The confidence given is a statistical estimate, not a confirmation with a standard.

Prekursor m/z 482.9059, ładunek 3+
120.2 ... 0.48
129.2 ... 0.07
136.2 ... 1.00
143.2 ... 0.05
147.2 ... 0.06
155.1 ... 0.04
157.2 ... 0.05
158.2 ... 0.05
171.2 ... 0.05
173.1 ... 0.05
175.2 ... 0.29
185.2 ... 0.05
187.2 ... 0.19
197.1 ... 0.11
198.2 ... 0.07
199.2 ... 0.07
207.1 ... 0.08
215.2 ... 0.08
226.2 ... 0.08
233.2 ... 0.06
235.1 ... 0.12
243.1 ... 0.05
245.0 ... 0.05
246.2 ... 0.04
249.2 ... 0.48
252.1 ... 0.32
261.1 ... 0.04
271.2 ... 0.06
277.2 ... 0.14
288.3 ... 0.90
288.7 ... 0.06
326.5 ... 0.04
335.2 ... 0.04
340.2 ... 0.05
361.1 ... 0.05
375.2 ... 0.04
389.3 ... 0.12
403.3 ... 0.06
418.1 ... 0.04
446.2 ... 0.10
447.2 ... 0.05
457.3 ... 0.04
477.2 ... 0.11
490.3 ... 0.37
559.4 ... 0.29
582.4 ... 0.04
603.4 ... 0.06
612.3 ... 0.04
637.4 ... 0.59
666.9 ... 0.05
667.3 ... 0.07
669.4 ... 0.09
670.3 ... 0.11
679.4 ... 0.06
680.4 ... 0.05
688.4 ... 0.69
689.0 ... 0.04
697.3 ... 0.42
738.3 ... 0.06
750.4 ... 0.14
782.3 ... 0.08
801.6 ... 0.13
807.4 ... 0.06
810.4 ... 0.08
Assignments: y1 = 175.2 | y2 = 288.3 | y3 = 403.3 | y4 = 490.3 | y6 = 750.4 | y7 = 807.4 | y12^2 = 666.9 | b2 = 252.1 | b5 = 477.2 | b7 = 697.3 | b8 = 810.4 | y2-NH3 = 271.2 | b2-NH3 = 235.1 | Imm-F = 120.2 | Imm-Y = 136.2
Sequence: NHPGAYGLFSDIR
Certainty: 99%
Modifications: none | Error: -6.4 ppm | Share of listed intensity explained: 47% | Cleavages seen: 10 of 12 | Protein: cellulose 1,4-beta-cellobiosidase (non-reducing end) (AB1Y20_001061, A0AB34K770) | Order not fixed by the main ion series: P3-A5

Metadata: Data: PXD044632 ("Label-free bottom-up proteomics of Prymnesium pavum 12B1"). The sample was taken from Prymnesium parvum. Sample conditions: strain: 12B1; material: lyophilized cell pellet; extract: tryptic peptides (urea/SDS lysate). The protease here was trypsin. Measured on Orbitrap Fusion (HCD). Fragment masses are of low resolution, good to about 0.5 m/z.